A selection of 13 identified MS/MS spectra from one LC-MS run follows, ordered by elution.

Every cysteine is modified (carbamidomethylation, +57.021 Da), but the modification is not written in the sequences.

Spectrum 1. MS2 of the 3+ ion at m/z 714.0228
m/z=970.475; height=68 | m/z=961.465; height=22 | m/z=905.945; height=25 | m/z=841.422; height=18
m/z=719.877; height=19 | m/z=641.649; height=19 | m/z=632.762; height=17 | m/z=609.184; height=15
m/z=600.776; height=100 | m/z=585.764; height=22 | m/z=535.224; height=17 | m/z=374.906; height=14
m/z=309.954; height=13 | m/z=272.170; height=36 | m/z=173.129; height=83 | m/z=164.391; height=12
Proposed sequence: TVEENEHVSETVKKEEPR (fairly confident)
Modifications: none; Explained intensity: 54%; Cleavages seen: 5 of 17; Source protein: Stress response protein (BATR1942_11935, A0ABM5LZG3)
Matched peaks: 173.129 is a2 | 970.475 is y16^2 | 272.170 is y2 | 905.945 is y15^2 | 961.465 is y16-H2O^2 | 719.877 is y12^2 | 841.422 is y14^2

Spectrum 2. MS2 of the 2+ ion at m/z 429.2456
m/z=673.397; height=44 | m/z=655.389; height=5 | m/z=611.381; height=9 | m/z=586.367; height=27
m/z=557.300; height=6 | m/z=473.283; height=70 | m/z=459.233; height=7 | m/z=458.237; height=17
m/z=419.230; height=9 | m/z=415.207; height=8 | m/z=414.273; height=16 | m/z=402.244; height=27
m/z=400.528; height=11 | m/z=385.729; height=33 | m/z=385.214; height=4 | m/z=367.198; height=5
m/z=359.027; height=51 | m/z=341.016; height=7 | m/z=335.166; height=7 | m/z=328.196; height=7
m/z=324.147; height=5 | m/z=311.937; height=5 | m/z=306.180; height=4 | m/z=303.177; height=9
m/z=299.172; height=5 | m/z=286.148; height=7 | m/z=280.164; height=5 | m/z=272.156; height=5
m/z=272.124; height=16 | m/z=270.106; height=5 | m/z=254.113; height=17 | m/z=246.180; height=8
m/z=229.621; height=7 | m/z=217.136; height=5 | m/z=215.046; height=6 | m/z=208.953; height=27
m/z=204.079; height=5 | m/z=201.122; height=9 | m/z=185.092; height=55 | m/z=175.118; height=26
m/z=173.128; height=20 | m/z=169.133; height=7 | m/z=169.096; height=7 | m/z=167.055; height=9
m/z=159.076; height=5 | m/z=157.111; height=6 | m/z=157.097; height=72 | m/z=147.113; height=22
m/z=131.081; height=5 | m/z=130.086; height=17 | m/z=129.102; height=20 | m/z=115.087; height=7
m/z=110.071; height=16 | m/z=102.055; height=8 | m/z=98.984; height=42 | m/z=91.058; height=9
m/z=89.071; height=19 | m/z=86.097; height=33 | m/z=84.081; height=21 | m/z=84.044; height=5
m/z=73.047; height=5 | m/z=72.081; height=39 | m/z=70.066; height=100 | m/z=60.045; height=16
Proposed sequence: SPSLAVQR (confident)
Modifications: none; Explained intensity: 58%; Cleavages seen: 7 of 7; Source protein: Amidohydrolase (BATR1942_02220, A0ABN3Z6H7)
Matched peaks: 70.066 is imm. P | 157.097 is a2 | 473.283 is y4 | 185.092 is b2 | 673.397 is y6 | 72.081 is imm. V | 86.097 is imm. L/I | 385.729 is y7^2 | 586.367 is y5 | 402.244 is y3 | 175.118 is y1 | 173.128 is internal-SL-CO | 254.113 is b3-H2O | 272.124 is b3 | 60.045 is a1 | 201.122 is internal-SL | 303.177 is y2 | 286.148 is y2-NH3 | 328.196 is y6-H2O^2 | 367.198 is b4-H2O | 655.389 is y6-H2O | 299.172 is internal-AVQ | 84.044 is imm. Q-NH3

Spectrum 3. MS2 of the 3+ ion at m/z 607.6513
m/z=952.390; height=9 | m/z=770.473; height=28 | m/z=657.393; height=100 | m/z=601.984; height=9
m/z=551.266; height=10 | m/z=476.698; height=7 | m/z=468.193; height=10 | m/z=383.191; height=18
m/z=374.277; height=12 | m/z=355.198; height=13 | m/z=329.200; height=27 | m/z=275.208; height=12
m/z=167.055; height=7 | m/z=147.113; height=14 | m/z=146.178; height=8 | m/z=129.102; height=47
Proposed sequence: QSDEYKNSVLPADVKK (fairly confident)
Modifications: none; Explained intensity: 89%; Cleavages seen: 6 of 15; Source protein: Transketolase (BATR1942_06975, A0ABM5LWU4)
Matched peaks: 657.393 is y6 | 129.102 is y1-H2O | 770.473 is y7 | 329.200 is y6^2 | 383.191 is internal-PADV | 147.113 is y1 | 374.277 is y3 | 275.208 is y2 | 468.193 is b8-NH3^2 | 952.390 is b8 | 601.984 is prec-NH3^3 | 476.698 is b8^2

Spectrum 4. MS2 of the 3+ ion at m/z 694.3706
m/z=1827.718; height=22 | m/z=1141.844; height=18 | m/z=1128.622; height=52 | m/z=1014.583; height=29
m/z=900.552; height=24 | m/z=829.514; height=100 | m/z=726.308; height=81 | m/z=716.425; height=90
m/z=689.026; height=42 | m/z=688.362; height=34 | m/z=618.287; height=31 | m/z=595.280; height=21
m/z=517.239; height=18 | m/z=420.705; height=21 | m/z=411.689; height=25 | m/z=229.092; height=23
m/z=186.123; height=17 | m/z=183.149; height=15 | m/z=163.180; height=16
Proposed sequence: QQNKDEPINNALAEQLKK (fairly confident)
Modifications: none; Explained intensity: 72%; Cleavages seen: 5 of 17; Source protein: DNA topoisomerase 3 (topB, A0ABM5M4I6)
Matched peaks: 829.514 is y7 | 716.425 is y6 | 726.308 is b6-NH3 | 1128.622 is y10 | 688.362 is prec-H2O^3 | 618.287 is b11-NH3^2 | 1014.583 is y9 | 411.689 is b7-H2O^2 | 900.552 is y8 | 229.092 is internal-NN

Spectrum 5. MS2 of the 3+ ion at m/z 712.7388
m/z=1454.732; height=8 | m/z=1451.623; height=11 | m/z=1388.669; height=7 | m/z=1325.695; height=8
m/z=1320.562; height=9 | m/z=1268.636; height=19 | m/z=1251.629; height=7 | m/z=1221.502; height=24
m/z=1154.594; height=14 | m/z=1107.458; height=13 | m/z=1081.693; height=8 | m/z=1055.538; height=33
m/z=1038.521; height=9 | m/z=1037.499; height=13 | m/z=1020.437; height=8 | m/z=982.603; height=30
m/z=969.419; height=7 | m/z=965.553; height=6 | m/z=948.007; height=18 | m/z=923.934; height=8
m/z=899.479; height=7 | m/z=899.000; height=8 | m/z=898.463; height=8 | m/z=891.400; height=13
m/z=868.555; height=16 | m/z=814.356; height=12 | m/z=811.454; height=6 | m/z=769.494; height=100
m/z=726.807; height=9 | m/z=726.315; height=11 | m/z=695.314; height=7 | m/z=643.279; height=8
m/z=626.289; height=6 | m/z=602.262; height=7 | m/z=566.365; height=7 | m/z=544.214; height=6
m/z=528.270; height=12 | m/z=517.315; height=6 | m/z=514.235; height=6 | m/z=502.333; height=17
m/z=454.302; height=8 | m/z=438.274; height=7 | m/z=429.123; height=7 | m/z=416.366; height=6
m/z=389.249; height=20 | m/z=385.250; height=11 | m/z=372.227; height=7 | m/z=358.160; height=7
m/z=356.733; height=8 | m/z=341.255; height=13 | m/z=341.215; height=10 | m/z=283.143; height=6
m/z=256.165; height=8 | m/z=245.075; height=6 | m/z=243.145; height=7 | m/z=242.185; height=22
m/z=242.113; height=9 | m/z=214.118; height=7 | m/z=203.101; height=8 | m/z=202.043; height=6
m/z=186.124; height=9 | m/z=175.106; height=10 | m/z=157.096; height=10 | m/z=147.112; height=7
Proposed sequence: LKVGNGLEEDVNVGPIINKK (confident)
Modifications: none; Explained intensity: 58%; Cleavages seen: 11 of 19; Source protein: Aldehyde dehydrogenase (BATR1942_20665, A0ABN3ZJD4)
Matched peaks: 769.494 is y7 | 1055.538 is b10 | 982.603 is y9 | 242.185 is b2 | 389.249 is y3 | 1268.636 is b12 | 948.007 is y18^2 | 502.333 is y4 | 868.555 is y8 | 1154.594 is b11 | 341.255 is b3 | 528.270 is b10^2 | 385.250 is y7^2 | 157.096 is internal-VG | 341.215 is internal-IIN | 186.124 is internal-VN-CO | 1038.521 is b10-NH3 | 356.733 is y6^2 | 1081.693 is y10 | 243.145 is internal-NK | 372.227 is y3-NH3 | 214.118 is internal-VN | 147.112 is y1 | 1251.629 is b12-NH3 | 566.365 is internal-PIINK | 811.454 is b8 | 245.075 is internal-ED

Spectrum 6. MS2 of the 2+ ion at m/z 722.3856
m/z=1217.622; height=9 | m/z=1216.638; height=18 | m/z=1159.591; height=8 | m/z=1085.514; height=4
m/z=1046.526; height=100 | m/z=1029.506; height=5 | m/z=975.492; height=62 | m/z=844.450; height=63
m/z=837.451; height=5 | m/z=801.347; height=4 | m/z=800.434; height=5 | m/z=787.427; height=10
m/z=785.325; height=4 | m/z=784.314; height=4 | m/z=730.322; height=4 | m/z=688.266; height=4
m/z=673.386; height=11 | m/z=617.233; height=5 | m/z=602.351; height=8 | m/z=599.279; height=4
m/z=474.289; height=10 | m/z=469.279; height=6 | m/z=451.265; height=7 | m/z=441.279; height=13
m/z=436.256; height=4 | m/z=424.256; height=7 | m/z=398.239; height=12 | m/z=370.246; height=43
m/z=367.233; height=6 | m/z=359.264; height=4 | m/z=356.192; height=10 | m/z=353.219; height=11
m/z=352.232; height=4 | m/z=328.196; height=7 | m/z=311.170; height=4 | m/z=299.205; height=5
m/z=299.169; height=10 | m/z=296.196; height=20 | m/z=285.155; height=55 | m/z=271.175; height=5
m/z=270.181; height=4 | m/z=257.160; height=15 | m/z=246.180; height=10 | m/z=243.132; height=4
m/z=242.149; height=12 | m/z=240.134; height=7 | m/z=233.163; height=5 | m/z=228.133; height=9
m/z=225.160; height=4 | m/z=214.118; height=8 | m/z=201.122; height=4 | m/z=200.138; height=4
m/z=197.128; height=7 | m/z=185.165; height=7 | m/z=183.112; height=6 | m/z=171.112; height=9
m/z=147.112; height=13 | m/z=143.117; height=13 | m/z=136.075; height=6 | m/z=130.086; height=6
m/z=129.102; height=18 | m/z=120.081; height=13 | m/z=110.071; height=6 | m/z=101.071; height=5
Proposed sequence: AGVGIAMGNAQDIVK (confident)
Modifications: none; Explained intensity: 72%; Cleavages seen: 12 of 14; Source protein: Phosphoglycolate phosphatase (BATR1942_20735, A0ABM5M4H1)
Matched peaks: 1046.526 is y10 | 844.450 is y8 | 975.492 is y9 | 285.155 is b4 | 370.246 is a5 | 1216.638 is y12 | 129.102 is y1-H2O | 257.160 is a4 | 147.112 is y1 | 143.117 is internal-GI-CO | 441.279 is a6 | 398.239 is b5 | 242.149 is internal-GIA | 673.386 is y6 | 787.427 is y7 | 474.289 is y4 | 246.180 is y2 | 171.112 is internal-GI | 228.133 is b3 | 602.351 is y5 | 214.118 is internal-GVG | 451.265 is b6-H2O | 130.086 is y1-NH3 | 469.279 is b6 | 101.071 is a2 | 1029.506 is y10-NH3 | 359.264 is y3 | 200.138 is a3 | 270.181 is internal-VGI | 1085.514 is b12

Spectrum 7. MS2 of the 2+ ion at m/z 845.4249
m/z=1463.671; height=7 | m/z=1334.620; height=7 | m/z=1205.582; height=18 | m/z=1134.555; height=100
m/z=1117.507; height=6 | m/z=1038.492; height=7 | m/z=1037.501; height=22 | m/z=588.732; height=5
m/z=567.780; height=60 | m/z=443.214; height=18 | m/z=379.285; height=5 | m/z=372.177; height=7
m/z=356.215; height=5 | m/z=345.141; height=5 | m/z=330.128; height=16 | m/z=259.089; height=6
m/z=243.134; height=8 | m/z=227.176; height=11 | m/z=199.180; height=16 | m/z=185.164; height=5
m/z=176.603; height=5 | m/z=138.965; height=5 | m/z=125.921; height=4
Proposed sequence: ILEEAPPAEFYASPR (fairly confident)
Modifications: none; Explained intensity: 88%; Cleavages seen: 5 of 14; Source protein: Glutamine ABC transporter (ATP-binding protein) (BATR1942_11430, A0ABM5LZR0)
Matched peaks: 1134.555 is y10 | 567.780 is y10^2 | 1037.501 is y9 | 443.214 is internal-LEEA | 1205.582 is y11 | 330.128 is internal-EEA | 199.180 is a2 | 227.176 is b2 | 243.134 is internal-LE | 1463.671 is y13 | 1334.620 is y12 | 372.177 is internal-LEE | 1117.507 is y10-NH3 | 259.089 is internal-EE | 356.215 is b3

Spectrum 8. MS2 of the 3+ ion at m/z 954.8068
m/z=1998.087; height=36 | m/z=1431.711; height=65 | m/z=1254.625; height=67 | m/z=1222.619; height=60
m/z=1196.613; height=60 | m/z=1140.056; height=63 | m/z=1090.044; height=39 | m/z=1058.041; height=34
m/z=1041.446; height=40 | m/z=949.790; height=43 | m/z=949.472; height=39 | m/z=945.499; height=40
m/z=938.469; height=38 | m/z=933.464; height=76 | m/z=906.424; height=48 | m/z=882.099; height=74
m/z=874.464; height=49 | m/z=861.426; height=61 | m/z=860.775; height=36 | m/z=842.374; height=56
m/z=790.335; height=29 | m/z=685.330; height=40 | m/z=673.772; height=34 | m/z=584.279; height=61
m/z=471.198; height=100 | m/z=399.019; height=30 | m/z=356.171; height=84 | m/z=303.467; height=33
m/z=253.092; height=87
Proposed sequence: AFHDLTYQVDQLHDKIGTTLAM(+15.99)NSK (fairly confident)
Modifications: oxidation on M22; Explained intensity: 45%; Cleavages seen: 8 of 24; Source protein: Spore membrane component (BATR1942_09340, A0ABM5LYI6)
Matched peaks: 471.198 is b4 | 356.171 is b3 | 882.099 is y23^3 | 1431.711 is b12 | 1140.056 is y20^2 | 584.279 is b5 | 1196.613 is y21^2 | 874.464 is y9-CH4SO | 906.424 is b15^2 | 685.330 is b6 | 938.469 is y9

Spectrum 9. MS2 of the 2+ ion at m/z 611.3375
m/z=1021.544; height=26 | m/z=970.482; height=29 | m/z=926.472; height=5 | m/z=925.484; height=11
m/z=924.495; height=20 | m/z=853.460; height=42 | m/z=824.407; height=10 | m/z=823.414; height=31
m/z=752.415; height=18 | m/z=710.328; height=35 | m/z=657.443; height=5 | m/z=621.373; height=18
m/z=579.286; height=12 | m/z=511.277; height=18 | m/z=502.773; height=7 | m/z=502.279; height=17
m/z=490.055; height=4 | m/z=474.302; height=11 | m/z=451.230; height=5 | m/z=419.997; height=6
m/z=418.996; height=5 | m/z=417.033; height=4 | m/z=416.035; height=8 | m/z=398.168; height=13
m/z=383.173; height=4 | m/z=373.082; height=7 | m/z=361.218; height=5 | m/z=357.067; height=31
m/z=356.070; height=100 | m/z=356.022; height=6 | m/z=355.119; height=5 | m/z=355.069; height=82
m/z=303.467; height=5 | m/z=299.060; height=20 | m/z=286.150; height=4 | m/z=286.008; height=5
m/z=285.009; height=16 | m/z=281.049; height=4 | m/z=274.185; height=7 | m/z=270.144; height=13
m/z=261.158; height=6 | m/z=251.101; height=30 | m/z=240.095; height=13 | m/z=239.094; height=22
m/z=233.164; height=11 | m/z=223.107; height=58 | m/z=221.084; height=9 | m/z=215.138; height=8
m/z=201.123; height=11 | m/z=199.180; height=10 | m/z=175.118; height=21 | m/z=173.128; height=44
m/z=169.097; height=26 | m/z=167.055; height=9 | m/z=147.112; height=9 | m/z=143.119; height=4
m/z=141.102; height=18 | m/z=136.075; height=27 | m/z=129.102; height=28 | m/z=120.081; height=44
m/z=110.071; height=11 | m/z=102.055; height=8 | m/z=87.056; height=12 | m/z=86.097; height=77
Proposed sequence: SLPATMFLVSR (confident)
Modifications: none; Explained intensity: 31%; Cleavages seen: 8 of 10; Source protein: Phosphatidylglycerol lysyltransferase (mprF, A0ABN3Z7J1)
Matched peaks: 86.097 is imm. L/I | 173.128 is a2 | 120.081 is imm. F | 853.460 is y7 | 1021.544 is y9 | 175.118 is y1 | 924.495 is y8 | 621.373 is y5 | 752.415 is y6 | 511.277 is y9^2 | 270.144 is internal-PAT | 474.302 is y4 | 201.123 is b2 | 361.218 is y3

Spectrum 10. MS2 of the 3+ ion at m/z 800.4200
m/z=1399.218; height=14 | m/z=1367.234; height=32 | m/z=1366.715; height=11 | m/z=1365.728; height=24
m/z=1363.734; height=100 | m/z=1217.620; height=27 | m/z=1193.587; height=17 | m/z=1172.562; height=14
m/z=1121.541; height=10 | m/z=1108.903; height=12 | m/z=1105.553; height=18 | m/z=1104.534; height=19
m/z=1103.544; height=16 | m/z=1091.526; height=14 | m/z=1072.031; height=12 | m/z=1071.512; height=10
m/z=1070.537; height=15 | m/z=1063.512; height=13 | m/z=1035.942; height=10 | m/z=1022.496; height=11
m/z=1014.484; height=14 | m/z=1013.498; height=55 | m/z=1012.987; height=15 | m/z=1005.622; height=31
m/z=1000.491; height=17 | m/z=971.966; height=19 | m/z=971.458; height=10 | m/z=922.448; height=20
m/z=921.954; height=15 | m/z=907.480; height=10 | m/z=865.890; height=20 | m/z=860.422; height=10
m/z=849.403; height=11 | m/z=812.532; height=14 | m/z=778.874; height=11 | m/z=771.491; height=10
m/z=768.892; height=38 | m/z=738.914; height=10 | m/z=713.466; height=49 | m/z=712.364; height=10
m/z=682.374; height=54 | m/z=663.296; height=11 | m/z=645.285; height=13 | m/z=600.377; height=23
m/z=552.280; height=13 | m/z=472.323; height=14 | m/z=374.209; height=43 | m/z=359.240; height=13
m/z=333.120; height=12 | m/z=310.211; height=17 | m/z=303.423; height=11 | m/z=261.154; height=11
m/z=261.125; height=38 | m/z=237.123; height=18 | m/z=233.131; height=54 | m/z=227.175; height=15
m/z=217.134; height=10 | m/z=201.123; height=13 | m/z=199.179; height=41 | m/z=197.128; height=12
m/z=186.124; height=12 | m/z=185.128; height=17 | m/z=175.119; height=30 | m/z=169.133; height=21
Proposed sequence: M(+15.99)LLGEDTFLPCTPHGIVELLK (fairly confident)
Modifications: oxidation on M1; Explained intensity: 29%; Cleavages seen: 7 of 20; Source protein: Bifunctional protein FolD (folD, A0ABN3ZBN6)
Matched peaks: 1363.734 is y12 | 682.374 is y12^2 | 233.131 is a2 | 374.209 is b3 | 261.125 is b2 | 1005.622 is y9 | 310.211 is b3-CH4SO | 1070.537 is b19^2 | 197.128 is b2-CH4SO | 771.491 is y7 | 738.914 is y13^2

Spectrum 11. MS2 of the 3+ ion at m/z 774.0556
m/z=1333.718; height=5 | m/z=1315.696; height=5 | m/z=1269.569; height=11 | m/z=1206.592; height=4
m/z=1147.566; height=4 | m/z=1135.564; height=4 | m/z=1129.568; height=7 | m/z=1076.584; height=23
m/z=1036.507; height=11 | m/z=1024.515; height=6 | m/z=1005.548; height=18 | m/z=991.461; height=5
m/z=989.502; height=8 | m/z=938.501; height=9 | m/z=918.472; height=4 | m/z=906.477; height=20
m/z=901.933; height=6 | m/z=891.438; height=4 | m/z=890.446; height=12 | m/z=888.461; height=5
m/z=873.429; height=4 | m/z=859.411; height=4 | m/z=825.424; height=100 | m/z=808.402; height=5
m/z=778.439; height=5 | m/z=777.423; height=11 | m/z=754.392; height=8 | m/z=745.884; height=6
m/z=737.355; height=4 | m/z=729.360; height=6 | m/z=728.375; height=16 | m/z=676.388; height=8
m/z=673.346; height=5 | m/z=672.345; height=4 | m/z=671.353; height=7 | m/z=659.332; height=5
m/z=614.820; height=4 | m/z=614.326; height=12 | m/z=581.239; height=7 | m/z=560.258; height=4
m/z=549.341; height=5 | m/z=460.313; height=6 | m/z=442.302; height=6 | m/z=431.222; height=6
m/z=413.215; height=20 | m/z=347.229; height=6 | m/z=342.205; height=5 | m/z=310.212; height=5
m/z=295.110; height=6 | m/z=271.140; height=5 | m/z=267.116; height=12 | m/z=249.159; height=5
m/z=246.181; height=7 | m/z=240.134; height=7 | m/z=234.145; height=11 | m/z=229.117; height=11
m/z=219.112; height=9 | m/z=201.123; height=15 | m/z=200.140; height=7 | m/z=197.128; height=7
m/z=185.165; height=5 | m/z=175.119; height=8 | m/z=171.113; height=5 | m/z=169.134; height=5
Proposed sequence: YLTALEEGNYDIIPGSFYVR (fairly confident)
Modifications: none; Explained intensity: 35%; Cleavages seen: 7 of 19; Source protein: HTH cro/C1-type domain-containing protein (BATR1942_06255, A0ABM5LWZ9)
Matched peaks: 825.424 is y7 | 413.215 is y7^2 | 728.375 is y6 | 1269.569 is b11 | 938.501 is y8 | 175.119 is y1 | 671.353 is y5 | 431.222 is b4-H2O | 342.205 is internal-DII | 249.159 is a2 | 808.402 is y7-NH3 | 991.461 is b9 | 673.346 is b6-H2O | 859.411 is b8-H2O

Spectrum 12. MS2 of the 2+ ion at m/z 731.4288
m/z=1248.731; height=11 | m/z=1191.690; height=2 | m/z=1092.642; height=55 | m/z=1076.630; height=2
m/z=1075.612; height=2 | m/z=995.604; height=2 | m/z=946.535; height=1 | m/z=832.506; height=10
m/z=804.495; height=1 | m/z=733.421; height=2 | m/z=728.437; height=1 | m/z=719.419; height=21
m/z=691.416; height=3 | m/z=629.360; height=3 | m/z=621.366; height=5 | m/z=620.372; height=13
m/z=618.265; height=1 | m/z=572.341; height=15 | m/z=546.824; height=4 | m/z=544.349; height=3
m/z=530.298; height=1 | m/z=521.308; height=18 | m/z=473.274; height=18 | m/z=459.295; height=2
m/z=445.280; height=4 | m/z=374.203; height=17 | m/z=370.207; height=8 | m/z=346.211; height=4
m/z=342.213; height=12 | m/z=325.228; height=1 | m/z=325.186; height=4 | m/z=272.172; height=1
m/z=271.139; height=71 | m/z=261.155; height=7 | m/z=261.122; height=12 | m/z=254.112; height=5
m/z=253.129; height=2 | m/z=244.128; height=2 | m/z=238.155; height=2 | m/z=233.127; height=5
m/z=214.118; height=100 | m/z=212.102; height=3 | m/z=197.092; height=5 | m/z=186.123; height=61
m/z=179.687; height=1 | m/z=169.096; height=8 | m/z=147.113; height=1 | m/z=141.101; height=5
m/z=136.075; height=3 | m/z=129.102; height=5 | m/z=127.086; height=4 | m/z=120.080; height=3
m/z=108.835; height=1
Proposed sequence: NVGVPYIVVFLNK (confident)
Modifications: none; Explained intensity: 83%; Cleavages seen: 7 of 12; Source protein: Elongation factor Tu (tuf, A0ABN3ZL50)
Matched peaks: 214.118 is b2 | 271.139 is b3 | 186.123 is a2 | 1092.642 is y9 | 473.274 is internal-VPYI | 521.308 is y4 | 374.203 is internal-PYI | 572.341 is internal-PYIVV | 620.372 is y5 | 342.213 is a4 | 261.122 is internal-PY | 1248.731 is y11 | 370.207 is b4 | 261.155 is y2 | 129.102 is y1-H2O | 233.127 is internal-PY-CO | 254.112 is b3-NH3 | 197.092 is b2-NH3 | 346.211 is internal-VVF | 546.824 is y9^2 | 120.080 is imm. F | 136.075 is imm. Y | 253.129 is b3-H2O | 244.128 is y2-NH3 | 1075.612 is y9-NH3 | 459.295 is internal-IVVF | 147.113 is y1

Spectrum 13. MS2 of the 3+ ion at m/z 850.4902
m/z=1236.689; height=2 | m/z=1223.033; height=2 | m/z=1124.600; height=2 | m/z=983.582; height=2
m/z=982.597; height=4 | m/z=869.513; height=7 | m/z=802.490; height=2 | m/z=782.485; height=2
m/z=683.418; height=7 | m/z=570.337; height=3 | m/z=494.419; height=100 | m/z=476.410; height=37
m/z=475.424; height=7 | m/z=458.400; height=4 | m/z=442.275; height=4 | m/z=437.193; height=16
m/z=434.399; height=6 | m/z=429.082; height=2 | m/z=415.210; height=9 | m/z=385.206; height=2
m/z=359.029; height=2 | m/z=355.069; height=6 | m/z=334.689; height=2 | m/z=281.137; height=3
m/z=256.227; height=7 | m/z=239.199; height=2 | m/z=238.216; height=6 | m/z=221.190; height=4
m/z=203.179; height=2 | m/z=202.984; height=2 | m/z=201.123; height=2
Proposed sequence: ALAELPSRDGLLSMLLSVLQAPVR (fairly confident)
Modifications: none; Explained intensity: 12%; Cleavages seen: 8 of 23; Source protein: Large ribosomal subunit protein uL10 (rplJ, A0ABM5M3K1)
Matched peaks: 869.513 is y8 | 683.418 is y6 | 982.597 is y9 | 442.275 is y4 | 570.337 is y5 | 782.485 is y7 | 385.206 is b4 | 1236.689 is b12

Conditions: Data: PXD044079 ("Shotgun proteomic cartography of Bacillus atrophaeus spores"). Sample organism: Bacillus atrophaeus ATCC 9372. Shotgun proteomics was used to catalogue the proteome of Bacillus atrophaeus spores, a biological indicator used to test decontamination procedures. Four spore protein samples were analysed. Recorded for this sample: strain: ATCC 9372; material: spores; extract: SDS-PAGE single band, trypsin digest. The digest was prepared with trypsin. Spectra were acquired on Q Exactive HF.